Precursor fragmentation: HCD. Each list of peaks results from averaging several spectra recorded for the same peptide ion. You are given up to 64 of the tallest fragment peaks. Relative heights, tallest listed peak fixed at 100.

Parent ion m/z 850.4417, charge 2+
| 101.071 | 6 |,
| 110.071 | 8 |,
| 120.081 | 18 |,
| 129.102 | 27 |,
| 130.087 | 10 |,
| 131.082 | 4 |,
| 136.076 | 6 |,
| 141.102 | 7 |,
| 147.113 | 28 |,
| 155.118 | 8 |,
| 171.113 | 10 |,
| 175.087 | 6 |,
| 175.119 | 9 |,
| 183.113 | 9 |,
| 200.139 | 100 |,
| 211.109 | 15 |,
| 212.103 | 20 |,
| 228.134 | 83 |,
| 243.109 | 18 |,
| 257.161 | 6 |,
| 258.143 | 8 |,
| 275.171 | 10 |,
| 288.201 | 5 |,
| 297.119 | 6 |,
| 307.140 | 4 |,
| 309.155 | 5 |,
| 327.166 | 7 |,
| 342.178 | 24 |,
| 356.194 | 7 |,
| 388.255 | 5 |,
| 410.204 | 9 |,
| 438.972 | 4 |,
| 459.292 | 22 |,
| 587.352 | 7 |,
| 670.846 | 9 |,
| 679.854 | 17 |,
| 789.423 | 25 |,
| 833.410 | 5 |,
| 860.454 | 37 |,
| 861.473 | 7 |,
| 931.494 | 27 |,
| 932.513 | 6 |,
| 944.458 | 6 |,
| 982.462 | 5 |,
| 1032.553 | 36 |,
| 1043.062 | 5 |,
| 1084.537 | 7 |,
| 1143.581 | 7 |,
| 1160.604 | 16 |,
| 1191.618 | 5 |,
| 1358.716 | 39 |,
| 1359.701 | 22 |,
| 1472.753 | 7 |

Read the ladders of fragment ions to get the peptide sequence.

Charge 2+ and m/z 850.4417 put the neutral mass of the precursor at 1698.869 Da.

y ladder (C-terminus first), start = water + proton (19.018):
y1 147.113: +128.095 = K
y2 275.171: +128.058 = Q
y3 388.255: +113.084 = L/I
y4 459.292: +71.037 = A
y5 587.352: +128.060 = Q
y? 789.423: +202.071 = possibly A + M, or C + V, or D + S
y? 860.454: +71.031 = A
y? 931.494: +71.040 = A
y? 1032.553: +101.059 = T
y? 1160.604: +128.051 = Q
y? 1358.716: +198.112 = possibly P + T
y? 1472.753: +114.037 = N
Subtract the last y ion from the whole peptide (MH+): 227.12 = possibly A + R, or L/I + N, or Q + V

b ions: N-terminus first, starting mass one proton (1.007):
b2 228.134: +227.127 = possibly A + R, or L/I + N, or Q + V
b3 342.178: +114.044 = N

From these steps alone: <gap 227.127>N<gap 198.112>QTAA<gap 202.071>QALQK. Mass does not tell L from I, so L stands for either.

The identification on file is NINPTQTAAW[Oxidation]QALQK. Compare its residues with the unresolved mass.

NI weighs 227.127, for the gap of 227.127.
PT weighs 198.100, for the gap of 198.112.
W[Oxidation] weighs 202.074, for the gap of 202.071.
Total: 1698.869 Da calculated, 1698.869 Da from the precursor.

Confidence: 99%
Ion assignments: 147.113 (y1) | 275.171 (y2) | 388.255 (y3) | 459.292 (y4) | 587.352 (y5) | 789.423 (y6) | 860.454 (y7) | 931.494 (y8) | 1032.553 (y9) | 1160.604 (y10) | 1358.716 (y12) | 679.854 (y12^2) | 1472.753 (y13) | 228.134 (b2) | 342.178 (b3) | 129.102 (y1-H2O) | 130.087 (y1-NH3) | 257.161 (y2-H2O) | 258.143 (y2-NH3) | 1143.581 (y10-NH3) | 670.846 (y12-H2O^2) | 211.109 (b2-NH3) | 200.139 (a2) | 212.103 (NP internal) | 309.155 (PTQ-H2O internal) | 327.166 (PTQ internal) | 101.071 (immonium Q) | 1359.701 (y12 iso1)